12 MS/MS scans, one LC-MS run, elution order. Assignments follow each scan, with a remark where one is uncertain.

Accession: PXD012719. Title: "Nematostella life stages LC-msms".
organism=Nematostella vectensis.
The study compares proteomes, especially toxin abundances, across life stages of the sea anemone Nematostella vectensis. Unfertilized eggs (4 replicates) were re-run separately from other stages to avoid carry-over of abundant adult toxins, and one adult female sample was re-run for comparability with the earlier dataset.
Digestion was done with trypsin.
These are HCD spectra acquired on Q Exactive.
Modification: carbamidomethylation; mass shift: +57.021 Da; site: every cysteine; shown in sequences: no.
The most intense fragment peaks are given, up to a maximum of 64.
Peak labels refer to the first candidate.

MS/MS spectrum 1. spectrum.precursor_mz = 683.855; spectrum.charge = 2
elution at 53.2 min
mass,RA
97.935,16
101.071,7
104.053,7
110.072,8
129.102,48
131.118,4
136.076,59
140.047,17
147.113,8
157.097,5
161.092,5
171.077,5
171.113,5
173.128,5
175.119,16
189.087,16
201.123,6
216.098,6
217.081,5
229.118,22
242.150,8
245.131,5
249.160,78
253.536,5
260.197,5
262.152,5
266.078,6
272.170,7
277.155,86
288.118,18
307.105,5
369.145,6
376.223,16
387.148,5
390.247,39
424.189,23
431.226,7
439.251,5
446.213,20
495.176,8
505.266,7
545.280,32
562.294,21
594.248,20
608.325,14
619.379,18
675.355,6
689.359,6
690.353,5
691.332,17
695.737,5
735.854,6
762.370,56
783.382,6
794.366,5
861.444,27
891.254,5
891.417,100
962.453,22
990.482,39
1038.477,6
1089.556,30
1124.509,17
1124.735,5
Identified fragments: y1 147.113 | y3 390.247 | y5 562.294 | y6 691.332 | y7 762.370 | y8^2 431.226 | y9 990.482 | y10 1089.556 | y10^2 545.280 | b2 277.155 | b3 376.223 | b4 505.266 | b8 861.444 | y1-H2O 129.102 | a2 249.160 | int. VA 171.113 | int. VE-CO 201.123 | int. VE 229.118 | imm(Y) 136.076
Leading candidate: YLVEVAEGDSRK selected as M+1 - 0.99
Protein: 14-3-3 domain-containing protein (NEMVEDRAFT_v1g165473, A7S252)
Position in protein: 137-148

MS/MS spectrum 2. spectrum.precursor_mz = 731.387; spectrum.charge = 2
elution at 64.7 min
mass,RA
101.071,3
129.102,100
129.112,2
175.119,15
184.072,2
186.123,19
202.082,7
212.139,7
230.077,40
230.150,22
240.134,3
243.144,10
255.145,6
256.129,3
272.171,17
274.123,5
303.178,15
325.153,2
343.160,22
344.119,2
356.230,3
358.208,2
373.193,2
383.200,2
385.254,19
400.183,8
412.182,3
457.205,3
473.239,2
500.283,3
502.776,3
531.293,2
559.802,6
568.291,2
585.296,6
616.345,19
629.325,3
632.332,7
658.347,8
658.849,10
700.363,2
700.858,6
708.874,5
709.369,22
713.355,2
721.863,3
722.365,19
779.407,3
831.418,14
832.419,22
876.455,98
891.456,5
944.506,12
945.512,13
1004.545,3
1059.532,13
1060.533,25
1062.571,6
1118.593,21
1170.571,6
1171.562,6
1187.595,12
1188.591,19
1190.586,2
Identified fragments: y1 175.119 | y3 303.178 | y6 632.332 | y7 779.407 | y8 876.455 | y9 1004.545 | y9^2 502.776 | y10^2 531.293 | y11 1118.593 | y11^2 559.802 | y12^2 616.345 | b2 230.077 | b3 343.160 | b4 400.183 | b5 457.205 | b6 585.296 | b3-H2O 325.153 | a2 202.082 | parent-H2O^2 721.863 | parent-NH3^2 722.365 | int. GK 186.123 | int. GGK 243.144 | int. LGGK 356.230 | imm(R) 129.112
Leading candidate: NDLGGKPFSLEGAR selected as M+1 - 0.90
Protein: Uncharacterized protein (NEMVEDRAFT_v1g243450, A7S7W7)
Position in protein: 542-555

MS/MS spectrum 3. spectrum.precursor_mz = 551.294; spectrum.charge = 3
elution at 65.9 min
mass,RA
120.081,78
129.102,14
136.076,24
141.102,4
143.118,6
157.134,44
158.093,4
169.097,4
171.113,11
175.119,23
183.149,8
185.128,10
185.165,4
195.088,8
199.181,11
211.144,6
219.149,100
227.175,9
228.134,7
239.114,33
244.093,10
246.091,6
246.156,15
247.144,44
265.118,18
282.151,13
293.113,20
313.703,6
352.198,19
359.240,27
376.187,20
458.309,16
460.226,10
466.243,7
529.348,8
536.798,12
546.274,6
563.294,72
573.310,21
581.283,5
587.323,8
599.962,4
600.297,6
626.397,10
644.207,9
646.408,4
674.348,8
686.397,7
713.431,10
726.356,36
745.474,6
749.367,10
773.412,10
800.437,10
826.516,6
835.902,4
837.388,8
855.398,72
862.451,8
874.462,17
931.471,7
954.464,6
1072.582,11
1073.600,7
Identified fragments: y6 749.367 | y7 862.451 | y9 1072.582 | y9^2 536.798 | y10^2 587.323 | b2 185.128 | y1-H2O 129.102 | a2 157.134 | imm(Y) 136.076
Leading candidate: AIYETPIITEDKEK selected as M+2 - 0.65

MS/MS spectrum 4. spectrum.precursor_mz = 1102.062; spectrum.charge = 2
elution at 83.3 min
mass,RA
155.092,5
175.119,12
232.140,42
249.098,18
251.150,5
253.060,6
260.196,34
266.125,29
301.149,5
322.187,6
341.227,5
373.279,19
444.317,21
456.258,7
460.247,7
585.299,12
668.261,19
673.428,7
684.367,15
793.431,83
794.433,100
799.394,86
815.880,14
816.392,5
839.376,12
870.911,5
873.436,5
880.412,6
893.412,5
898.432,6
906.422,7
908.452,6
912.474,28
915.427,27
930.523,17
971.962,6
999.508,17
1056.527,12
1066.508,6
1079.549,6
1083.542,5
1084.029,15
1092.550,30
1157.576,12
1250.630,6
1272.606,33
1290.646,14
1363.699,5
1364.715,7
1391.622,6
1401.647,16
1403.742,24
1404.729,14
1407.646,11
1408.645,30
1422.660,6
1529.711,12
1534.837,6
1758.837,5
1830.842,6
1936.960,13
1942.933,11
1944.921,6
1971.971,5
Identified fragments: y2 260.196 | y3 373.279 | y4 444.317 | y6 673.428 | y8 930.523 | y12 1290.646 | y13 1403.742 | b3 341.227 | b4 456.258 | b5 585.299 | b6 684.367 | b7 799.394 | b8 912.474 | b9 999.508 | b10 1056.527 | b11 1157.576 | b12 1272.606 | b13 1401.647 | b14 1529.711 | b15^2 815.880 | b17^2 915.427 | b18 1942.933 | b18^2 971.962 | b16-H2O^2 870.911 | b17-H2O^2 906.422 | parent-H2O^2 1092.550 | int. TQA 301.149
Leading candidate: AIRDEVDISGTDEQTQALLK selected as M+1 - 0.99

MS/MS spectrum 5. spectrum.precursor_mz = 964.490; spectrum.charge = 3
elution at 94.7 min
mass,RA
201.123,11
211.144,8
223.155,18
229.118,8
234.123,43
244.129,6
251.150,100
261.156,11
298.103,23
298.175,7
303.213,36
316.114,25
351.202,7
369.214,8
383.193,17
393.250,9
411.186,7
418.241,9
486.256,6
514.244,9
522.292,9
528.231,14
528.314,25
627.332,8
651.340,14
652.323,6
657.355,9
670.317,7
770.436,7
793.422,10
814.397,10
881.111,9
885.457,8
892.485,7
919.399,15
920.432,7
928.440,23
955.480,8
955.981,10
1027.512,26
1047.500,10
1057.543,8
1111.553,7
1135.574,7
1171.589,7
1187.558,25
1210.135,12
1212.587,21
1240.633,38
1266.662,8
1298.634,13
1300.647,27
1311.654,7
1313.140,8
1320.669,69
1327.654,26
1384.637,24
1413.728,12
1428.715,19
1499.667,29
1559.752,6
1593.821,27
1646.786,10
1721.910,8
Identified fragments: y2 303.213 | y3 418.241 | y6 793.422 | y7 892.485 | y9 1135.574 | y10 1298.634 | y13 1593.821 | y14 1721.910 | y22^2 1320.669 | b2 251.150 | y22-H2O^2 1311.654 | a2 223.155 | int. PSDLD 528.231
Leading candidate: IHPSDLDIYDKPVVYNEVFLDDKR selected as M+1 - 0.90
Protein: MICOS complex subunit (NEMVEDRAFT_v1g210155, A7SCI9)
Position in protein: 36-59

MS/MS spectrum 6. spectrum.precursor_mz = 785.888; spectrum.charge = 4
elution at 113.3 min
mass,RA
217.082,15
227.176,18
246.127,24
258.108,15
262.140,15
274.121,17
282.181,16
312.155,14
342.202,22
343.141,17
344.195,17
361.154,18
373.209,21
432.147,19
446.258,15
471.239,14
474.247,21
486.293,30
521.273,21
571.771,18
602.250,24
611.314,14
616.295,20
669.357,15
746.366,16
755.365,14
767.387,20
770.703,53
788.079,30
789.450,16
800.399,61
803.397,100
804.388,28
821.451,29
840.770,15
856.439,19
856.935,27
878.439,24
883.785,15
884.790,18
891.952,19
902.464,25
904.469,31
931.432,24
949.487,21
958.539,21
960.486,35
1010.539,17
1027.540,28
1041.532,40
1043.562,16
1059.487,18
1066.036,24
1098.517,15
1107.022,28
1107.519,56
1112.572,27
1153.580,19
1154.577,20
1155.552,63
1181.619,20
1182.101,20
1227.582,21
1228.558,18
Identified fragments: y5^2 342.202 | y8 1041.532 | y8^2 521.273 | y17^2 1107.022 | y18^2 1155.552 | y18^3 770.703 | y20^2 1227.582 | y17-NH3^2 1098.517 | b3-H2O 282.181 | y17^2+i 1107.519
Leading candidate: IVSICIGSPPANFTWEYYDKDKNFFK selected as M+1 - 0.45

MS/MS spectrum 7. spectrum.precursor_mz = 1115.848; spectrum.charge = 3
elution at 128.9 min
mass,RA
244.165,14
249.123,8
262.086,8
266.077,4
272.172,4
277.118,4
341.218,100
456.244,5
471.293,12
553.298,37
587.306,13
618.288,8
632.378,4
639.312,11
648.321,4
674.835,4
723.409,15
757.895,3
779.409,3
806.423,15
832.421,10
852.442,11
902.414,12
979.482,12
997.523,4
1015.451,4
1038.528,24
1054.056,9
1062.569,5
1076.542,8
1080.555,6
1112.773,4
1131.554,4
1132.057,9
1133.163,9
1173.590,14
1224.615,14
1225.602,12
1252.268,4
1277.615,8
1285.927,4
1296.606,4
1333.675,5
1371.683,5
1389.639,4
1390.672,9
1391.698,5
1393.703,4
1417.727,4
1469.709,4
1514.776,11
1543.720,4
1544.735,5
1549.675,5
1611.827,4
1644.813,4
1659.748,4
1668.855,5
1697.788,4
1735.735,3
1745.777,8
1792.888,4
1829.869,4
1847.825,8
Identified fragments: y2 244.165 | y3 341.218 | y4 456.244 | y5 553.298 | y7 723.409 | y8 852.442 | y9 1038.528 | y10 1224.615 | y11 1371.683 | y13 1543.720 | y15 1745.777 | b2 262.086 | b5 618.288 | b7 832.421 | b8 979.482 | b9 1080.555 | b11^2 648.321 | b11-H2O 1277.615 | b11-H2O^2 639.312 | b12-H2O^2 674.835 | int. FT 249.123 | y13+i 1544.735
Leading candidate: TCLKDTIFTNTAMTSDGDFWWEGLPDPPK selected as M+2 - 0.98
Protein: phosphoenolpyruvate carboxykinase (GTP) (NEMVEDRAFT_v1g103590, A7S418)
Position in protein: 346-374

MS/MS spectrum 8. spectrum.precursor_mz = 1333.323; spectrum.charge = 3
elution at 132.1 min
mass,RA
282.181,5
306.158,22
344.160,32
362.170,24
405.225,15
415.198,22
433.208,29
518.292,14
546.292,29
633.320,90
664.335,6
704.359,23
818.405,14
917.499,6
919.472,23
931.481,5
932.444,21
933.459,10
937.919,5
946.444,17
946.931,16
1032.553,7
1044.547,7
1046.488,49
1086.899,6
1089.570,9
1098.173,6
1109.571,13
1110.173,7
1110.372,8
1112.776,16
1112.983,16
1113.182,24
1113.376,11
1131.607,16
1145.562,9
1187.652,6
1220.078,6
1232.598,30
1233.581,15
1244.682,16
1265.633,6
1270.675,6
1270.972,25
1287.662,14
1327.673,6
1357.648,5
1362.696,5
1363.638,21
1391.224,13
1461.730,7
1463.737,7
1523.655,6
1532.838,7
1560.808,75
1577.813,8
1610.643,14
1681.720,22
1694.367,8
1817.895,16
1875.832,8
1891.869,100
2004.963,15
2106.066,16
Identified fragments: y2 306.158 | y3 405.225 | y5 633.320 | y6 704.359 | y7 818.405 | y8 932.444 | y9 1046.488 | y10 1145.562 | y11 1232.598 | y12 1363.638 | y13 1523.655 | y15 1681.720 | y17 1891.869 | y17^2 946.444 | y18 2004.963 | b9 917.499 | b10 1032.553 | b11 1131.607 | b12 1244.682 | b14 1461.730 | b15 1560.808 | b20 2106.066 | y17-NH3^2 937.919 | b20-H2O^2 1044.547 | int. ALP 282.181 | int. FDV 362.170 | int. PYTA 433.208 | int. PYTAL 546.292
Leading candidate: VVSDAGLKFDVICGVPYTALPIASCMSVNNNAPMVMR selected as M+1 - 0.99
Protein: Uridine 5'-monophosphate synthase (NEMVEDRAFT_v1g81583, A7RH78)
Position in protein: 58-94

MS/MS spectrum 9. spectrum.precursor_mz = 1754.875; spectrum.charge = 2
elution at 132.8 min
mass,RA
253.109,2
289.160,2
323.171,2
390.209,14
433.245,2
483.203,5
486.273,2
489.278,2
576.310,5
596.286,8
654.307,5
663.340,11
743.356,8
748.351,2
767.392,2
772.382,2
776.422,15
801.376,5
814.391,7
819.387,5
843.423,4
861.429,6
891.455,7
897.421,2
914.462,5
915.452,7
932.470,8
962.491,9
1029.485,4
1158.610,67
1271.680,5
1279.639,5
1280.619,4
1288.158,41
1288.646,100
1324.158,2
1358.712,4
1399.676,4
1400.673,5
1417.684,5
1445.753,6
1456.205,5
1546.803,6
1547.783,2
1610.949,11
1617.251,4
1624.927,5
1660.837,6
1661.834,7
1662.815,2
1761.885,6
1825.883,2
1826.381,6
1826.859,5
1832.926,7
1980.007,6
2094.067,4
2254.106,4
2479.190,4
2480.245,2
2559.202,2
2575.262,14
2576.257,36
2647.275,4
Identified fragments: y2 289.160 | y3 390.209 | y4 489.278 | y5 576.310 | y6 663.340 | y7 776.422 | y8 891.455 | y9 962.491 | y11 1158.610 | y12 1271.680 | y13 1358.712 | y14 1445.753 | y15 1546.803 | y16 1660.837 | y17 1761.885 | y18 1832.926 | y19 1980.007 | y23 2479.190 | y24 2576.257 | y24^2 1288.646 | y25 2647.275 | y25^2 1324.158 | b4 433.245 | b8 861.429 | b9 932.470 | y24-NH3 2559.202 | y24-H2O^2 1279.639 | b7-H2O 772.382 | b8-H2O 843.423 | b9-H2O 914.462 | y16+i 1661.834
Leading candidate: LFTALDEAAPPQ(+0.98)CIFATNTSSIPVADISSVTNR selected as M+1 - 0.85
Protein: 3-hydroxyacyl-CoA dehydrogenase (NEMVEDRAFT_v1g200530, A7RQC1)
Position in protein: 146-178

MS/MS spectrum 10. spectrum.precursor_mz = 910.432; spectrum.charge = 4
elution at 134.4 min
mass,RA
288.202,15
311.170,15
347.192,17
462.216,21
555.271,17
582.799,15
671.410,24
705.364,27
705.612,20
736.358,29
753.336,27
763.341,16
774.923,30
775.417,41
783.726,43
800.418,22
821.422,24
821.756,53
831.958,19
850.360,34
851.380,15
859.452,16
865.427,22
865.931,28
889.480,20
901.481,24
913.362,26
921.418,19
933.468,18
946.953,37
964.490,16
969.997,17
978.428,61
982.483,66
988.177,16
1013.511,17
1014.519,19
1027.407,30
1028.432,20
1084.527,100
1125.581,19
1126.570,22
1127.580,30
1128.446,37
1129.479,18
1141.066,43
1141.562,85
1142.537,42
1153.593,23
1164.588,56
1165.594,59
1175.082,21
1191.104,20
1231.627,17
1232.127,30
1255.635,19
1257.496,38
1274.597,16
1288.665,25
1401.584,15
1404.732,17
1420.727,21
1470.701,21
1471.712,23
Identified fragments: y3 347.192 | y4 462.216 | y6 753.336 | y7 913.362 | y8 1027.407 | y9 1128.446 | y10 1257.496 | b4 555.271 | b11 1404.732 | b14^2 865.427 | b15^2 946.953 | b16^2 982.483 | b18^2 1084.527 | b19^2 1141.066 | b10-NH3 1274.597 | b14^2+i 865.931 | b19^2+i 1141.562
Leading candidate: WRPDLPLYSYLHGMYAFGLVETNCYQDAEK selected as M+2 - 0.90
Protein: Tetratricopeptide repeat protein 38 (NEMVEDRAFT_v1g141816, A7T1J3)
Position in protein: 135-164

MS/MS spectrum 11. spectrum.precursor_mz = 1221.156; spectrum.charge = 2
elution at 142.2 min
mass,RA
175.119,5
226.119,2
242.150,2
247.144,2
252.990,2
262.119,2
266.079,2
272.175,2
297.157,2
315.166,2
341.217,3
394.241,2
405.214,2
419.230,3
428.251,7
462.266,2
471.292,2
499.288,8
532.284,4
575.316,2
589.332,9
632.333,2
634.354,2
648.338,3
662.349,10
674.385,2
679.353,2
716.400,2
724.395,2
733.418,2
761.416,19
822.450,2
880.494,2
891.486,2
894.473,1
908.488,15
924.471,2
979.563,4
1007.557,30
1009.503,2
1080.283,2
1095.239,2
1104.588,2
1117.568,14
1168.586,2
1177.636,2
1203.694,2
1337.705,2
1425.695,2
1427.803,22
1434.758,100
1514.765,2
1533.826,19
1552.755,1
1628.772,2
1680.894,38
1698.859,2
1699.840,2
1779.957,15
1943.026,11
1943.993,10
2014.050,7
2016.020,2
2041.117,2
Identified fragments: y1 175.119 | y4 462.266 | y6 724.395 | y8 924.471 | y12 1337.705 | y13 1434.758 | y14 1533.826 | y15 1680.894 | y16 1779.957 | y17 1943.026 | y18 2014.050 | b3 315.166 | b4 428.251 | b5 499.288 | b6 662.349 | b7 761.416 | b8 908.488 | b9 1007.557 | b2-H2O 226.119 | b3-H2O 297.157 | a5 471.292 | a6 634.354 | a8 880.494 | a9 979.563 | int. VF 247.144 | int. ALAY 419.230
Leading candidate: DKALAYVFVPSNVIAEYVLSSR - 0.99
Protein: Perilipin (NEMVEDRAFT_v1g237612, A7SZB9)
Position in protein: 311-332

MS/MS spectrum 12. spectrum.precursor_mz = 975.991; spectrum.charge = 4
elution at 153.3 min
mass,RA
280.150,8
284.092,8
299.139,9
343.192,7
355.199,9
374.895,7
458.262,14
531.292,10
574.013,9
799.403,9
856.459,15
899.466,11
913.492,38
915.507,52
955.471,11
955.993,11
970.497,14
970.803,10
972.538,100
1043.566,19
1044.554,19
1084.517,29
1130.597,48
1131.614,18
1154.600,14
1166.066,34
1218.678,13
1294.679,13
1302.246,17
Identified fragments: y9 915.507 | y9^2 458.262 | y10 972.538 | y11 1043.566 | y12 1130.597 | b9 799.403 | b13 1154.600 | b20^2 955.471
Leading candidate: AIGGDLSNAAVNALNEAEKAEQYLYYSAGPDIATTVAK selected as M+2 - 0.40 or AIGGDLSNAAVN(+0.98)ALNEAEKAEQYLYYSAGPDIATTVAK selected as M+1 - 0.05 or AIGGDLSNAAVNALN(+0.98)EAEKAEQYLYYSAGPDIATTVAK selected as M+1 - 0.05 or AIGGDLSN(+0.98)AAVNALNEAEKAEQYLYYSAGPDIATTVAK selected as M+1 - 0.05